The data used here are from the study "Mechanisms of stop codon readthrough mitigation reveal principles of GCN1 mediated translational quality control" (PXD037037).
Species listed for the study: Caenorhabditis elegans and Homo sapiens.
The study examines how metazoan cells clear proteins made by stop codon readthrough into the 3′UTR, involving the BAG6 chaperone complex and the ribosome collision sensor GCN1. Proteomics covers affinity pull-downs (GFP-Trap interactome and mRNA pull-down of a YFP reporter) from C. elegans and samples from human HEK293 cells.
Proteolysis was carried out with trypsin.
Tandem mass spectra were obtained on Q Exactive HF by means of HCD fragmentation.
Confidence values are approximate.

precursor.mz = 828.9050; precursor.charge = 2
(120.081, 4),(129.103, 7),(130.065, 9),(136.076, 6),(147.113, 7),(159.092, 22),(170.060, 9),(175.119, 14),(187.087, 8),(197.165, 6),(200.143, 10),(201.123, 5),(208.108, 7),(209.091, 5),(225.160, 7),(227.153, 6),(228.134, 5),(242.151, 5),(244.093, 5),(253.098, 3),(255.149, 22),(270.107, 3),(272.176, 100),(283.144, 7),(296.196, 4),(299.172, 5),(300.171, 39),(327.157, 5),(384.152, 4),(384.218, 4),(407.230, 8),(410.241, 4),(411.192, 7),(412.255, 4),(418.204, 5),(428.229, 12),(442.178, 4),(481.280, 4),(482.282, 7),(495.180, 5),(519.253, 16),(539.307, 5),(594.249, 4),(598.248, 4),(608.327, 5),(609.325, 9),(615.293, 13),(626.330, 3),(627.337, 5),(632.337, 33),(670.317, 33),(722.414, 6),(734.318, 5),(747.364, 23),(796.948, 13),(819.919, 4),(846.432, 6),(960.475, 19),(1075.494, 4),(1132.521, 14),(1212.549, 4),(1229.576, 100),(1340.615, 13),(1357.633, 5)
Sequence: WIQPGDNVDITNER - 99%
Formula: C71H109N21O25 | Precursor error: +3.1 ppm | Measured neutral mass: 1655.795 Da | Order not fixed by the main ion series: W1-I2, N12-E13
Peak identities: 159.092 [immonium W], 175.119 [y1+], 242.151 [internal IQ], 244.093 [internal NE], 270.107 [internal PGD], 272.176 [a2+], 300.171 [b2+], 384.152 [internal PGDN], 418.204 [y3+], 428.229 [b3+], 519.253 [y4+], 598.248 [internal PGDNVD], 615.293 [y11++], 632.337 [y5+], 670.317 [y12-H2O++], 747.364 [y6+], 846.432 [y7+], 960.475 [y8+], 1075.494 [y9+], 1132.521 [y10+], 1212.549 [y11-NH3+], 1229.576 [y11+], 1340.615 [y12-NH3+], 1357.633 [y12+]